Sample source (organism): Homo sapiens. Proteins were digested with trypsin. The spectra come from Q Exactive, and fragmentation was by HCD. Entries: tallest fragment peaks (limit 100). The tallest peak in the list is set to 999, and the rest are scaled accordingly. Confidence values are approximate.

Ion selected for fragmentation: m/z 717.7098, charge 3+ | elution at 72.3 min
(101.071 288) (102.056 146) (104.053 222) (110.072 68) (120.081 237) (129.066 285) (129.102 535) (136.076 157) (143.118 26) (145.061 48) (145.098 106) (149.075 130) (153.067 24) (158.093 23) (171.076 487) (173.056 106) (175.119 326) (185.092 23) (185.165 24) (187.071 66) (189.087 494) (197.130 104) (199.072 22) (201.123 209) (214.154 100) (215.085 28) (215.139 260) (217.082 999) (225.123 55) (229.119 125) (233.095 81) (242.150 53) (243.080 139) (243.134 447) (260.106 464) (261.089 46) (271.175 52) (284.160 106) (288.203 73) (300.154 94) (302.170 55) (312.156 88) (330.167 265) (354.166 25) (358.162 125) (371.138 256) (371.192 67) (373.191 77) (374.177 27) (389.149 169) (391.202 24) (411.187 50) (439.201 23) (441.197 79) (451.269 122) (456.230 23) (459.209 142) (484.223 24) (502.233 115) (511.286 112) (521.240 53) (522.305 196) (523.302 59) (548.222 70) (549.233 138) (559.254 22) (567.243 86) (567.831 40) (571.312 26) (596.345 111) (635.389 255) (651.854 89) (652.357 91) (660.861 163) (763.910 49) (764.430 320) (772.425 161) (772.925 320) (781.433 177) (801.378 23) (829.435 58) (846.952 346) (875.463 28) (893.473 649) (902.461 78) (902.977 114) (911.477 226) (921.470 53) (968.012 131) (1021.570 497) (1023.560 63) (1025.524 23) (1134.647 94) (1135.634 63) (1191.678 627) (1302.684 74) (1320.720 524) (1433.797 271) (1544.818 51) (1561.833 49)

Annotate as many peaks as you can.
175.119 y1 +R, 288.203 y2 +L, 451.269 y3 +Y, 522.305 y4 +A, 635.389 y5 +L, 764.430 y6 +E, 893.473 y7 +E, 1021.570 y8 +K, 511.286 y8^2, 1134.647 y9 +L, 567.831 y9^2, 1191.678 y10 +G, 596.345 y10^2, 1320.720 y11 +E, 660.861 y11^2, 1433.797 y12 +I, 781.433 y13^2 +Q, 846.952 y14^2 +M, 911.477 y15^2 +E, 968.012 y16^2 +L, 1025.524 y17^2 +D, 217.082 b2 +TD, 330.167 b3 +L, 459.209 b4 +E, 158.093 y1-NH3, 271.175 y2-NH3, 875.463 y7-H2O, 651.854 y11-H2O^2, 652.357 y11-NH3^2, 1544.818 y13-NH3, 772.425 y13-H2O^2, 772.925 y13-NH3^2, 902.461 y15-H2O^2, 199.072 b2-H2O, 312.156 b3-H2O, 441.197 b4-H2O, 189.087 a2, 302.170 a3, 187.071 internal-EG, 201.123 internal-DL-CO, 214.154 internal-QI-CO, 215.139 internal-LE-CO, 225.123 internal-LE-H2O, 229.119 internal-DL, 233.095 internal-EM-CO, 242.150 internal-QI, 243.080 internal-EM-H2O, 243.134 internal-LE, 260.106 internal-MQ, 261.089 internal-EM, 300.154 internal-IEG, 358.162 internal-DLE, 371.138 internal-EMQ-H2O, 371.192 internal-QIE, 373.191 internal-MQI, 374.177 internal-LEM, 389.149 internal-EMQ, 502.233 internal-LEMQ, 101.071 immonium Q, 102.056 immonium E, 104.053 immonium M, 136.076 immonium Y

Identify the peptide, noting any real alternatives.
TDLEMQIEGLKEELAYLR
Match probability: 0.99

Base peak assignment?
Peak m/z 217.082 -> b2: the first 2 residues (TD), charge 1+.

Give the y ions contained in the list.
y1, y2, y3, y4, y5, y6, y7, y8, y9, y10, y11, y12, y13, y14, y15, y16 and y17.